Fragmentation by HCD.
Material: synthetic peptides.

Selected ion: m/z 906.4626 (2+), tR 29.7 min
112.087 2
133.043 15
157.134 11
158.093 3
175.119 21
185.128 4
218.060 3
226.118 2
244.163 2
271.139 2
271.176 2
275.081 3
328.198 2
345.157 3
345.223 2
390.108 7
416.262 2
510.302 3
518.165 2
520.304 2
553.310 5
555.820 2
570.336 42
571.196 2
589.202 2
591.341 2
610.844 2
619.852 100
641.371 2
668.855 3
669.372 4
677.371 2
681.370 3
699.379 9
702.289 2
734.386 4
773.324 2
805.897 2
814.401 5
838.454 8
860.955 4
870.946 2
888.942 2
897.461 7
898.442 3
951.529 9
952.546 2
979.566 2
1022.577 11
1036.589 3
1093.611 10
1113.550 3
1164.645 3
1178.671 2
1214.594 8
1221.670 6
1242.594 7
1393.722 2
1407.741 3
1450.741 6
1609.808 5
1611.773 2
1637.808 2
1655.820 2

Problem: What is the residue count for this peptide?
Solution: Its length is 19 residues.

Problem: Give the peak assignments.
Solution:
175.119	y1 +R
345.223	y3 +GL
416.262	y4 +A
570.336	y6 +PG
699.379	y7 +E
520.304	y10++ +ALR
555.820	y11++ +A
591.341	y12++ +A
619.852	y13++ +G
677.371	y14++ +D
734.386	y16++ +GG
814.401	y17++ +C[+57.0215]
870.946	y18++ +L
185.128	b2 +AL
345.157	b3 +C[+57.0215]
702.289	b8
773.324	b9 +A
1113.550	b12 +ALR
1242.594	b13 +E
1637.808	b18
158.093	y1-NH3
271.176	y2-NH3
328.198	y3-NH3
553.310	y6-NH3
681.370	y7-H2O
838.454	y8-NH3
951.529	y9-NH3
1022.577	y10-NH3
1093.611	y11-NH3
1164.645	y12-NH3
1221.670	y13-NH3
610.844	y13-H2O++
668.855	y14-NH3++
1393.722	y15-NH3
1450.741	y16-NH3
805.897	y17-NH3++
157.134	a2
1214.594	a13
1609.808	a18
897.461	prec-H2O++
218.060	int(C[+57.0215]G)
226.118	int(PGA)
271.139	int(GAAA)
275.081	int(C[+57.0215]GG)
390.108	int(C[+57.0215]GGD)
112.087	imm. R-NH3
133.043	imm. C(cam)

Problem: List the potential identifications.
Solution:
* ALC[+57.0215]GGDGAAALREPGAGLR - firm

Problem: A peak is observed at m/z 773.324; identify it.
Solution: m/z 773.324 is due to b9, that is, the first 9 residues (ALCGGDGAA), charge 1+.

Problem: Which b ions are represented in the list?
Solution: b2, b3, b8, b9, b12, b13 and b18.